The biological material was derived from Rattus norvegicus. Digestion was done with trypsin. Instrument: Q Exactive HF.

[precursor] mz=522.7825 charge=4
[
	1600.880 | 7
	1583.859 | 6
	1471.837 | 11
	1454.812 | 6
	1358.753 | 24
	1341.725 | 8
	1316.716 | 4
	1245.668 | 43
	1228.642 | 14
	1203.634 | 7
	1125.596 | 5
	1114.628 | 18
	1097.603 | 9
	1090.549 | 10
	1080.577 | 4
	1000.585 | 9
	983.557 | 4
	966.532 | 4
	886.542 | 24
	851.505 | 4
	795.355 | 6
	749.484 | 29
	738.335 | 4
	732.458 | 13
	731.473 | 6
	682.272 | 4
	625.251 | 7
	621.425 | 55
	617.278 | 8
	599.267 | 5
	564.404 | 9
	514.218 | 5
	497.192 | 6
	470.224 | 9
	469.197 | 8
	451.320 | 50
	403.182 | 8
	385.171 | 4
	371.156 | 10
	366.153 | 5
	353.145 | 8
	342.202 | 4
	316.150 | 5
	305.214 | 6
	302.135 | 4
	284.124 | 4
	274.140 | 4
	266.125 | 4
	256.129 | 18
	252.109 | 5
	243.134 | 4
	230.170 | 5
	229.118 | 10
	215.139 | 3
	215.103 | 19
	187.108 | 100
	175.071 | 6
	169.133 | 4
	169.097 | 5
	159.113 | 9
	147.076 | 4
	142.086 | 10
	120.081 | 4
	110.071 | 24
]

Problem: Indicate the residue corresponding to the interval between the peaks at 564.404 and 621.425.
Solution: A difference of 57.021 is observed; it matches glycine (G), residue mass 57.021.

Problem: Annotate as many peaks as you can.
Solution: 187.108 a2, 621.425 y3, 451.320 y1, 1245.668 y8, 749.484 y4, 1358.753 y9, 110.071 Imm-H, 886.542 y5, 215.103 b2, 1114.628 y7, 1228.642 y8-NH3, 732.458 y4-NH3, 1471.837 y10, 371.156 b4-H2O, 229.118 int VE, 1097.603 y7-NH3, 470.224 b5-H2O, 1000.585 y6, 564.404 y2, 1341.725 y9-NH3, 617.278 b6, 403.182 int SSVE, 1600.880 y11, 1583.859 y11-NH3, 731.473 y4-H2O, 497.192 int MNNH, 175.071 int SS, 305.214 tag ion, 1454.812 y10-NH3, 366.153 int NNH, 316.150 int SVE, 252.109 int NH, 599.267 b6-H2O, 284.124 b3-H2O, 274.140 a3, 266.125 int HQ, 243.134 int EL, 147.076 int SS-CO, 302.135 b3, 983.557 y6-NH3, 342.202 int VEL, 215.139 int EL-CO

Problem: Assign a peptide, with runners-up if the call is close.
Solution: DVSSVELLMNNHQGIK[+304.2071] (0.99)

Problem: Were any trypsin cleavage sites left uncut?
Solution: Missed cleavages: none.

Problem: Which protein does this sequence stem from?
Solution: Spectrin beta chain (Sptbn1, A6JQC5), residues 1942 to 1957; it is shared, with other genes numbering 1.

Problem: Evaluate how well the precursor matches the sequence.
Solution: The theoretical value, m/z 522.7824, yields a relative error of +0.2 ppm.

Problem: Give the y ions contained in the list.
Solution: y1, y2, y3, y4, y5, y6, y7, y8, y9, y10 and y11.